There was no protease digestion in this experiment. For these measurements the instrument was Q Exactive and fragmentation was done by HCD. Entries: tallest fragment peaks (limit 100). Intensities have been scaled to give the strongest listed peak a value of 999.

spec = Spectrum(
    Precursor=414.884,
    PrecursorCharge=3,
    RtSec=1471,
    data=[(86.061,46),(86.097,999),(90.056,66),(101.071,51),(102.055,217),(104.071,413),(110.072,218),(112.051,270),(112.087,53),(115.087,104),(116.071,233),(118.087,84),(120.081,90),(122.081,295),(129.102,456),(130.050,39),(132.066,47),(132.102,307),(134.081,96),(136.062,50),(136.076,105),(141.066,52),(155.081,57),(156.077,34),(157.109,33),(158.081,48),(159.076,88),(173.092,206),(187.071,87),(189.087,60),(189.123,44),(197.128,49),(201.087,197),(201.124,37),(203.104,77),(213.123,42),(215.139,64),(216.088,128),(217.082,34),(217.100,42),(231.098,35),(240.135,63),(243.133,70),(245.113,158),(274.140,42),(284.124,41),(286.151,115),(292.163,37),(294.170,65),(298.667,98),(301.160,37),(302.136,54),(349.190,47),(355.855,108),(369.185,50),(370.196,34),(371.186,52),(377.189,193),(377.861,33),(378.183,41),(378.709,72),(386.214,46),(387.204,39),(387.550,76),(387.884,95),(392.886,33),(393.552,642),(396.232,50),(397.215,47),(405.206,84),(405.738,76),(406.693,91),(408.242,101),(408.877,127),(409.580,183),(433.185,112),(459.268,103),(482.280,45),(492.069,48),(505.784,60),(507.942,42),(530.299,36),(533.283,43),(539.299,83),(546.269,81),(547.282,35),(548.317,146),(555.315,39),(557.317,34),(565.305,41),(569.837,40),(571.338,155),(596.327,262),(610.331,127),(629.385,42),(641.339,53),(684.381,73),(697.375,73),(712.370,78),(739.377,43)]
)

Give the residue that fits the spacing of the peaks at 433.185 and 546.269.
The gap equals 113.084 and corresponds to leucine or isoleucine (L/I), which has a residue mass of 113.084.

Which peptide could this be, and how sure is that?
REM[Oxidation]LTHRNGL
Chance of being right: 99%

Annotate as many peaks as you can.
m/z 86.097: immonium L/I
m/z 102.055: immonium E
m/z 110.072: immonium H
m/z 112.087: immonium R-NH3
m/z 132.102: y1
m/z 189.123: y2
m/z 217.100: b3++
m/z 286.151: b2
m/z 298.667: y5++
m/z 349.190: y6++
m/z 369.185: b3-CH4SO
m/z 393.552: p-CH4SO+++
m/z 397.215: y7-NH3++
m/z 405.738: y7++
m/z 408.877: p-H2O+++
m/z 433.185: b3
m/z 459.268: y4
m/z 546.269: b4
m/z 596.327: y5
m/z 697.375: y6

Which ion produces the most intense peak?
The ion observed at m/z 86.097 is immonium L/I. It represents the immonium ion of leucine or isoleucine.

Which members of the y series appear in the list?
y1, y2, y4, y5, y6 and y7.

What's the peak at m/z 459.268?
m/z 459.268 = y4; the last 4 residues (RNGL), charge 1+.

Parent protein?
Hypoxia-inducible factor 1-alpha (HIF1A, Q16665), residues 145 to 154.